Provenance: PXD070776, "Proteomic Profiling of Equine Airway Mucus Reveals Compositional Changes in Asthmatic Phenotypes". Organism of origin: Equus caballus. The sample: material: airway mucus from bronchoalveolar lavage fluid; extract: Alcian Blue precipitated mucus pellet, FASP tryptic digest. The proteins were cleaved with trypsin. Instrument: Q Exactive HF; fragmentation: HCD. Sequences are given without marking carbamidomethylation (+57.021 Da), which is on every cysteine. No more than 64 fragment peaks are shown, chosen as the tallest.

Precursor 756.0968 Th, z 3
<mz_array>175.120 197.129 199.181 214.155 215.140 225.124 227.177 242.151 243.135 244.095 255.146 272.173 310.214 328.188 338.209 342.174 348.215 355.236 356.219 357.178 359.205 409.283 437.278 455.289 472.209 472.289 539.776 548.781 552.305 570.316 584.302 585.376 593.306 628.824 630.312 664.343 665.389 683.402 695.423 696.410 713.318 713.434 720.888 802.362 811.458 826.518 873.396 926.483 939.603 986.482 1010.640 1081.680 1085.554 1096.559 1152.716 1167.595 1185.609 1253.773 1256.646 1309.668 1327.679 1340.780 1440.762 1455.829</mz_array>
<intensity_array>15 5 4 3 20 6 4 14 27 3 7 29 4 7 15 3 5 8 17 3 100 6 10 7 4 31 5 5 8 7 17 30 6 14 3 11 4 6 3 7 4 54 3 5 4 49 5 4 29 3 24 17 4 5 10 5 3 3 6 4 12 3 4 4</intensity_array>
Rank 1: ELLVDLQDSTAAALIQLLSPR
Estimated confidence: near certain
Molecular formula: C100H172N26O33
Calculated mass: 2265.2580 Da
Precursor mass error: +4.7 ppm
Explained intensity: 86%
Bond coverage: 19 of 20
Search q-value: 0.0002
Source protein: Lipid-binding serum glycoprotein N-terminal domain-containing protein (LOC100069028, F7D7M7)
Protein positions: 318-338
Protein's organism: Equus caballus
Order not shown by the fragments: E1-L2
Peaks accounted for:
- 175.120: y1
- 272.173: y2
- 359.205: y3
- 472.289: y4
- 585.376: y5
- 713.434: y6
- 826.518: y7
- 939.603: y8
- 1010.640: y9
- 1081.680: y10
- 1152.716: y11
- 1253.773: y12
- 1455.829: y14
- 243.135: b2
- 356.219: b3
- 455.289: b4
- 570.316: b5
- 683.402: b6
- 811.458: b7
- 926.483: b8
- 1185.609: b11
- 1256.646: b12
- 1327.679: b13
- 1440.762: b14
- 255.146: y2-NH3
- 695.423: y6-H2O
- 696.410: y6-NH3
- 348.215: y6-H2O++
- 225.124: b2-H2O
- 338.209: b3-H2O
- 437.278: b4-H2O
- 552.305: b5-H2O
- 665.389: b6-H2O
- 1096.559: b10-H2O
- 1167.595: b11-H2O
- 1309.668: b13-H2O
- 215.140: a2
- 199.181: int LL-CO
- 214.155: int LQ-CO
- 227.177: int LL
- 242.151: int LQ
- 244.095: int QD
- 328.188: int LVD
- 355.236: int LIQ
- 357.178: int DLQ
- 472.209: int DLQD